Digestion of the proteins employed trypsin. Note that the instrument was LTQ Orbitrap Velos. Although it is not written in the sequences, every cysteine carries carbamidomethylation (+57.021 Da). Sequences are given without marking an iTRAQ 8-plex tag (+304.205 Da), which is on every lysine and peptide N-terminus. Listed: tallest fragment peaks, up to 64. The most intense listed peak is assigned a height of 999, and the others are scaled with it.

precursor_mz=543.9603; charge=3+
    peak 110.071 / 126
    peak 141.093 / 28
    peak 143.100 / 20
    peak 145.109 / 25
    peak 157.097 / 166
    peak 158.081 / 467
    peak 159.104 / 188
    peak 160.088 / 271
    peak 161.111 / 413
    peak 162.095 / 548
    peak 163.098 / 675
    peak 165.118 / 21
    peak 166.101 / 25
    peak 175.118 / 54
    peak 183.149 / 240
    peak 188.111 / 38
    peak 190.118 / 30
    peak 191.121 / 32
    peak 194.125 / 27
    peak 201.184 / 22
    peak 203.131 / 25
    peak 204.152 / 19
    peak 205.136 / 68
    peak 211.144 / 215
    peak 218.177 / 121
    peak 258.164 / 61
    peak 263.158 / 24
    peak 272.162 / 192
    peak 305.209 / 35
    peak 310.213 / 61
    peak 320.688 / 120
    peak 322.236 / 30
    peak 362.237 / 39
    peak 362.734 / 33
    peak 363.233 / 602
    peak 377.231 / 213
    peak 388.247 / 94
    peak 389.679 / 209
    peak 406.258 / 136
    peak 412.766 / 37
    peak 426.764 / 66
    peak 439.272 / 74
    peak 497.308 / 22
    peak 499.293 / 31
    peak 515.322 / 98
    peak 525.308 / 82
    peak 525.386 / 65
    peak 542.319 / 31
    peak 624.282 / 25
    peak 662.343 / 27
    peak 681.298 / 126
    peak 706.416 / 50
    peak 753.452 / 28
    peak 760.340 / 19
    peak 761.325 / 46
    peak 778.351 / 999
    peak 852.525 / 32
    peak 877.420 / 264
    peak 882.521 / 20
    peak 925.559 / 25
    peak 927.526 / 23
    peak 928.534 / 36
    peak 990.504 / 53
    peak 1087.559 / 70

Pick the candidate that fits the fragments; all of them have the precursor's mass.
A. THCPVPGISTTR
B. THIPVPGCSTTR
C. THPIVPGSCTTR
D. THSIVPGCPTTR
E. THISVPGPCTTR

Option C. Matching the b and y ions to the spectrum gives 5 for A, 13 for B, 15 for C, 4 for D and 4 for E.

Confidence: confident, 99%
Fragment ions:
m/z 110.071: imm. H
m/z 175.118: y1
m/z 263.158: b2-18^2
m/z 272.162: b2^2
m/z 310.213: internal PIV
m/z 320.688: b3^2
m/z 377.231: b4^2
m/z 389.679: y7^2
m/z 406.258: b1
m/z 426.764: b5^2
m/z 515.322: a2
m/z 525.308: b2-18
m/z 624.282: y5
m/z 681.298: y6
m/z 753.452: b4
m/z 760.340: y7-18
m/z 761.325: y7-17
m/z 778.351: y7
m/z 852.525: b5
m/z 877.420: y8
m/z 990.504: y9
m/z 1087.559: y10